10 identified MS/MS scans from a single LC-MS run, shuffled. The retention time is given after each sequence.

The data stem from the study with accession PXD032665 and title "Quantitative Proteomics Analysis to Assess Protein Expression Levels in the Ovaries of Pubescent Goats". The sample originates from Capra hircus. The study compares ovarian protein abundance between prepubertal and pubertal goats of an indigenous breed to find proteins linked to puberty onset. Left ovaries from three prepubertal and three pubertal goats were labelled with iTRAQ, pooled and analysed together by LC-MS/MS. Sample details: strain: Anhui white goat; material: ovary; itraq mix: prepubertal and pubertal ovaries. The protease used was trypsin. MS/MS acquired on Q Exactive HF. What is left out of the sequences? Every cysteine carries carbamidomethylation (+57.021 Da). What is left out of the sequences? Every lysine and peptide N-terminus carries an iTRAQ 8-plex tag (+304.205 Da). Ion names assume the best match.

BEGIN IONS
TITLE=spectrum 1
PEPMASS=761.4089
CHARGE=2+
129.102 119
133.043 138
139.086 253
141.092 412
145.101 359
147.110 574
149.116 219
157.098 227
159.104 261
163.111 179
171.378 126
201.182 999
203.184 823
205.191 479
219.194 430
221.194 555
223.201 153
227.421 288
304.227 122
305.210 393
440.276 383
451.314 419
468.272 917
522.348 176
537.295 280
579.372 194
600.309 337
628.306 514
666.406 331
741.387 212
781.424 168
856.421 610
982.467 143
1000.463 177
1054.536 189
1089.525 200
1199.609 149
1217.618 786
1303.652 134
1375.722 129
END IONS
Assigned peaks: {"y1": 451.31, "y2": 522.35, "y3": 579.37, "y4": 666.41, "y5": 781.42, "y7": 1054.54, "b1": 468.27, "b2": 628.31, "b3": 741.39, "b4": 856.42, "b6": 1000.46, "b6-H2O": 982.47, "a1": 440.28, "a2": 600.31, "imm(C(cam))": 133.04, "whole tag": 305.21}
Interpretation: YCLDSGAK (0.99)
RT (min): 29.7

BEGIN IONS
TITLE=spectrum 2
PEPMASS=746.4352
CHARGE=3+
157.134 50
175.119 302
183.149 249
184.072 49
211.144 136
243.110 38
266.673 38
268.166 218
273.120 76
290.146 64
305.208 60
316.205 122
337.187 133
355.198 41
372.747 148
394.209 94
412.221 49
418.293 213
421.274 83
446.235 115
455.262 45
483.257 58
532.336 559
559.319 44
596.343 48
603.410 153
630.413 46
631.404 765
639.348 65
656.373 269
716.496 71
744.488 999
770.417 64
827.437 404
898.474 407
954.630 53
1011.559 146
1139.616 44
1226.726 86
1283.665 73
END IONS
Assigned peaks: {"y1": 175.12, "y2": 290.15, "y4": 446.24, "y5": 559.32, "y6": 656.37, "y7": 770.42, "y8": 827.44, "y9": 898.47, "y10": 1011.56, "y12": 1139.62, "y14": 1283.67, "b1": 418.29, "b2": 532.34, "b3": 631.40, "b4": 744.49, "b6": 954.63, "y2-NH3": 273.12, "y6-NH3": 639.35, "a3": 603.41, "a4": 716.50, "int(LP-CO)": 183.15, "int(LP)": 211.14, "int(AGN)": 243.11, "int(PLG)": 268.17, "int(PLGS)": 355.20, "int(PLGSG)": 412.22, "int(PLGSGA)": 483.26}
Interpretation: INVLPLGSGAIAGNPLGVDR (0.99)
RT (min): 56.5

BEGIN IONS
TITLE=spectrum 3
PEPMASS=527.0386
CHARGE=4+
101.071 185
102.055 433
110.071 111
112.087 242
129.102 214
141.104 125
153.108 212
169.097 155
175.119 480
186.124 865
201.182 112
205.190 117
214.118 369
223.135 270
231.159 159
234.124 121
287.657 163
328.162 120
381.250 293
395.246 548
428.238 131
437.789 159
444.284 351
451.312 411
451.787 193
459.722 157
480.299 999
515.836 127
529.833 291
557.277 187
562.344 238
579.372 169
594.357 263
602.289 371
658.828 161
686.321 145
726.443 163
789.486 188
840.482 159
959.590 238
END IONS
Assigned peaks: {"y1": 175.12, "y3++": 223.14, "y4++": 287.66, "y7++": 459.72, "y10++": 602.29, "y11++": 658.83, "b1++": 231.16, "b4": 789.49, "b4++": 395.25, "b5++": 451.79, "b6": 959.59, "b6++": 480.30, "b7++": 529.83, "b8++": 594.36, "y3-NH3": 428.24, "y4-NH3": 557.28, "y5-NH3": 686.32, "imm(Q)": 101.07, "imm(E)": 102.06, "imm(R-NH3)": 112.09}
Interpretation: RLSQIGVENTEENRR (0.99)
RT (min): 26.9

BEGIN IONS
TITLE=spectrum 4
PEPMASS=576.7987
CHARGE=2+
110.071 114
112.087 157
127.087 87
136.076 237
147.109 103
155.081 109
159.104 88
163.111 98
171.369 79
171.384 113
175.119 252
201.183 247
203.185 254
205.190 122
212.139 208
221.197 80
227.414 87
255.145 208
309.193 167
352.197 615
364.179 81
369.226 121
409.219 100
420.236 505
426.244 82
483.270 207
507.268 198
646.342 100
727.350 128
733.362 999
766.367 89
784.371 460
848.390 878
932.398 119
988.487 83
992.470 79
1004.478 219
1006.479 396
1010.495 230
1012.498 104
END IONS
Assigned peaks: {"y1": 175.12, "y3": 369.23, "y4": 426.24, "y5": 483.27, "y6": 646.34, "y7": 733.36, "b1": 420.24, "b2": 507.27, "b4": 727.35, "b5": 784.37, "y2-NH3": 255.15, "y3-NH3": 352.20, "y4-NH3": 409.22, "b5-H2O": 766.37, "int(GP-CO)": 127.09, "int(GP)": 155.08, "imm(R-NH3)": 112.09, "imm(Y)": 136.08}
Interpretation: DSYGGPPR (0.99)
RT (min): 22.0

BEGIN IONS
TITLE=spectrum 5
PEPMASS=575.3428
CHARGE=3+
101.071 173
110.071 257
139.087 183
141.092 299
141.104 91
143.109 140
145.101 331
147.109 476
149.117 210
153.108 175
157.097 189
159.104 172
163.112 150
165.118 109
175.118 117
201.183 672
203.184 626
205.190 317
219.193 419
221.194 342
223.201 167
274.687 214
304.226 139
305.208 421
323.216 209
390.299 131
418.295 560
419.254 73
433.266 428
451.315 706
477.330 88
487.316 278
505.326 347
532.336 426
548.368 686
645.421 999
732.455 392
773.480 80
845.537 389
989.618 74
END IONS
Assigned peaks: {"y1": 451.32, "y2": 548.37, "y2++": 274.69, "b1": 433.27, "b2": 532.34, "b3": 645.42, "b4": 773.48, "imm(Q)": 101.07, "whole tag": 305.21}
Interpretation: QVLQSTQSPK (0.99)
RT (min): 28.6

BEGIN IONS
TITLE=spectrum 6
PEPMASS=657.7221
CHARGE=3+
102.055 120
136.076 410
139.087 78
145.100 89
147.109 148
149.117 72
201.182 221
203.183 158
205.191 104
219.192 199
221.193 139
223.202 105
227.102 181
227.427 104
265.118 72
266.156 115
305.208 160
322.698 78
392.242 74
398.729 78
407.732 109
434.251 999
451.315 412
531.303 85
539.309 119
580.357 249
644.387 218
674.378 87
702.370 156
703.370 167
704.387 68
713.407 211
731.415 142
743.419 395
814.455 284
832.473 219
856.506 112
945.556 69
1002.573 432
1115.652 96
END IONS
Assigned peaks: {"y1": 451.32, "y2": 580.36, "y3": 743.42, "y4": 856.51, "b1": 434.25, "b2": 531.30, "b3": 644.39, "b4": 731.42, "b5": 832.47, "b6": 945.56, "b7": 1002.57, "b8": 1115.65, "b4-H2O": 713.41, "b5-H2O": 814.46, "imm(E)": 102.06, "imm(Y)": 136.08, "whole tag": 305.21}
Interpretation: EPLSTIGLIYEK (0.99)
RT (min): 52.2

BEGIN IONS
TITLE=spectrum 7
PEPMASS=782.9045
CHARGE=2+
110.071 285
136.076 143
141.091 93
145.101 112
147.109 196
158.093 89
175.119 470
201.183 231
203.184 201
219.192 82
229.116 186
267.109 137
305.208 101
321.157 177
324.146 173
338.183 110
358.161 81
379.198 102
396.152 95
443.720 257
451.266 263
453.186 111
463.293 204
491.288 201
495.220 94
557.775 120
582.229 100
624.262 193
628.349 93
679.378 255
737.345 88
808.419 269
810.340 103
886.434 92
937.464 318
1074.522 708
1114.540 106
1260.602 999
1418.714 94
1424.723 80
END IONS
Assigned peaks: {"y1": 175.12, "y2": 338.18, "y3": 451.27, "y5": 679.38, "y6": 808.42, "y7": 937.46, "y8": 1074.52, "b1": 491.29, "b2": 628.35, "b4": 886.43, "b4++": 443.72, "b6": 1114.54, "b6++": 557.78, "y1-NH3": 158.09, "y2-NH3": 321.16, "a1": 463.29, "int(EV)": 229.12, "int(HE)": 267.11, "int(EEV)": 358.16, "int(HEE)": 396.15, "int(HEEV)": 495.22, "imm(H)": 110.07, "imm(Y)": 136.08}
Interpretation: WHEEVEIYR (0.99)
RT (min): 35.7

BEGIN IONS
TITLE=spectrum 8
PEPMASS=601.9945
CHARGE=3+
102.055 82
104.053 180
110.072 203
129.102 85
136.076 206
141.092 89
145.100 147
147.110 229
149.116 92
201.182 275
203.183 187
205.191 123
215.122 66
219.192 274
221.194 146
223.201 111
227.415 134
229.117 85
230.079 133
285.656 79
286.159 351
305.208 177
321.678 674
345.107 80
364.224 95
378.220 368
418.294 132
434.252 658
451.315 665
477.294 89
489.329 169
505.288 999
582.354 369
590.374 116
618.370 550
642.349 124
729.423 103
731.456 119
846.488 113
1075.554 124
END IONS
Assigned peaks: {"y1": 451.32, "y2": 582.35, "y3": 729.42, "b1": 434.25, "b2": 505.29, "b3": 618.37, "b4": 731.46, "b5": 846.49, "b7": 1075.55, "a2": 477.29, "a3": 590.37, "int(LD)": 229.12, "imm(E)": 102.06, "imm(M)": 104.05, "whole tag": 305.21}
Interpretation: EAILDNDFMK (0.99)
RT (min): 46.8

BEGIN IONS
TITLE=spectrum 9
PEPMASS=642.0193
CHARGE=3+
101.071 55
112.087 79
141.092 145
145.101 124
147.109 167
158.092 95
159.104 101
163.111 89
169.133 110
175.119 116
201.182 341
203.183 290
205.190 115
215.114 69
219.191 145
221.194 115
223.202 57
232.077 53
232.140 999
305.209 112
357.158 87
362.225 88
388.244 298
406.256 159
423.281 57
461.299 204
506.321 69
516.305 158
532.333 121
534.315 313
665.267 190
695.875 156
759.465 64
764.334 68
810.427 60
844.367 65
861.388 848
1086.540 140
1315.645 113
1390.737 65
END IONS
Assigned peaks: {"y1": 175.12, "y2": 232.14, "y6": 665.27, "y7": 764.33, "y8": 861.39, "y10": 1390.74, "y10++": 695.88, "b1": 406.26, "b2": 534.32, "b4++": 532.33, "y1-NH3": 158.09, "y2-NH3": 215.11, "y8-NH3": 844.37, "b2-H2O": 516.31, "a2": 506.32, "int(CA)": 232.08, "int(PVC)": 357.16, "imm(Q)": 101.07, "imm(R-NH3)": 112.09}
Interpretation: TQPKPVCASDGR (0.99)
RT (min): 21.9

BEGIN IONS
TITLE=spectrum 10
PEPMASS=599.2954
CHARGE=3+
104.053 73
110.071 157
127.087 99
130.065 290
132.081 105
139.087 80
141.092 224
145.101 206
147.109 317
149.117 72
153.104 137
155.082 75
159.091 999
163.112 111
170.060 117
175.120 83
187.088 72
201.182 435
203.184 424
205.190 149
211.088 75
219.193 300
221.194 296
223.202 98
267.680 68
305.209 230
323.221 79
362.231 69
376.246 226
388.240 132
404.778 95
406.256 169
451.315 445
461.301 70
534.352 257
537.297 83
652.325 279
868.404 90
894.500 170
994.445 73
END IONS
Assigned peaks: {"y1": 451.32, "b1": 406.26, "b2": 537.30, "b3": 652.33, "b5": 868.40, "y2-CH4SO": 534.35, "b7-H2O": 994.45, "imm(M)": 104.05, "imm(W)": 159.09, "whole tag": 305.21}
Interpretation: TMDTDGSWM[Oxidation]K (0.99)
RT (min): 32.4